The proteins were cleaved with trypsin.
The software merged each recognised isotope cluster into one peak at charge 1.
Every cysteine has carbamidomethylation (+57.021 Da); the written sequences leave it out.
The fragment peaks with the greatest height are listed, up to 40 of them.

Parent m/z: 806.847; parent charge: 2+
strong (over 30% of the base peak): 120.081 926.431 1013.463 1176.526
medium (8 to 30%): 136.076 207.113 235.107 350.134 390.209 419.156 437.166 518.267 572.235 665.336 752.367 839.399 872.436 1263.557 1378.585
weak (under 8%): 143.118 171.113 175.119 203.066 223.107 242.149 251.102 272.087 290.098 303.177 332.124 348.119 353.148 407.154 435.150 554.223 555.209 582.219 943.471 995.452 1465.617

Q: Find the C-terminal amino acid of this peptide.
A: Residue: arginine (R).

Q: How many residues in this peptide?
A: Peptide length = 14 residues.

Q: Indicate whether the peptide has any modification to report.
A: Nope.

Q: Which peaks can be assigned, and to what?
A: 1013.463 is y9+, 926.431 is y8+, 120.081 is Imm-F, 1176.526 is y10+, 839.399 is y7+, 1263.557 is y11+, 752.367 is y6+, 1378.585 is y12+, 235.107 is b2+, 390.209 is y3+, 207.113 is a2+, 437.166 is b4+, 665.336 is y5+, 136.076 is Imm-Y, 419.156 is b4-H2O+, 350.134 is b3+, 518.267 is y4+, 332.124 is b3-H2O+, 175.119 is y1+, 1465.617 is y13+, 290.098 is internal SDS, 203.066 is internal SD, 995.452 is y9-H2O+, 582.219 is b5-H2O+, 303.177 is y2+, 272.087 is internal SDS-H2O, 251.102 is internal SY, 223.107 is internal SY-CO

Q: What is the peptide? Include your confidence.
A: FSDSYSSSSFQSQR (confidence 0.99)

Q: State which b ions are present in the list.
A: b2, b3 and b4.

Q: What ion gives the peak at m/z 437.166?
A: The ion b4+ gives the peak at m/z 437.166; it corresponds to the first 4 residues (FSDS), charge 1+.

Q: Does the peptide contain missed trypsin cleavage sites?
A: None present.

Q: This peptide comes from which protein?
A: Poly(RC)-binding protein 2-like (LOC104235671, A0A1U7XDQ3, Nicotiana sylvestris), residues 463 to 476; the same sequence is also encoded elsewhere (other genes: 2).